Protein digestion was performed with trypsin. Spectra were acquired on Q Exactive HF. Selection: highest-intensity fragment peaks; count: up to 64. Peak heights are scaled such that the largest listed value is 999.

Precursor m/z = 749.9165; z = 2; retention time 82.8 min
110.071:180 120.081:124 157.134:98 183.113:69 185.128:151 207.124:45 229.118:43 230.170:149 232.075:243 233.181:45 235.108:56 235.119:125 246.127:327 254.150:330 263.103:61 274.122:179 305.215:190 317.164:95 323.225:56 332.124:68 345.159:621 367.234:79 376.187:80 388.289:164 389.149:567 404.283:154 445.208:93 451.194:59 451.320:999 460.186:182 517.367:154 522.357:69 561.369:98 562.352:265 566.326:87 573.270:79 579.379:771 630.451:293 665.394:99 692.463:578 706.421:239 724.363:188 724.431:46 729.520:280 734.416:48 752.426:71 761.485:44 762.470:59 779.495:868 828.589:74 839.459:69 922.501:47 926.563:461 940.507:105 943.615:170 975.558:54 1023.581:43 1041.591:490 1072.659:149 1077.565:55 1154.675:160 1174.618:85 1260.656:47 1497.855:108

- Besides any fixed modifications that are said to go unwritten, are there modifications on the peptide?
  Yes, specifically carbamidomethylation on C3 and a TMTpro tag on K10.

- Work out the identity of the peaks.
  - y1, 451.320
- y2, 579.379
- y3, 692.463
- y4, 779.495
- y5, 926.563
- y6, 1041.591
- y7, 1154.675
- b2, 185.128
- b3, 345.159
- b5, 573.270
- y2-H2O, 561.369
- y2-NH3, 562.352
- y4-H2O, 761.485
- y4-NH3, 762.470
- y6-H2O, 1023.581
- a2, 157.134
- a3, 317.164
- LD internal, 229.118
- AC(cam) internal, 232.075
- FS internal, 235.108
- C(cam)L-CO internal, 246.127
- DF internal, 263.103
- C(cam)L internal, 274.122
- LDF internal, 376.187
- C(cam)LD internal, 389.149
- AC(cam)LD internal, 460.186
- Imm-F, 120.081
- whole tag, 305.215

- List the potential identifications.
  IAC(cam)LDFSLQK(tmtpro)
Probability correct: 0.99
Competing matches: -

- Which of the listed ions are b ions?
  b2, b3 and b5.

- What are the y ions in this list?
  y1, y2, y3, y4, y5, y6 and y7.

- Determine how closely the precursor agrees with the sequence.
  Computed m/z 749.9166, giving -0.1 ppm error.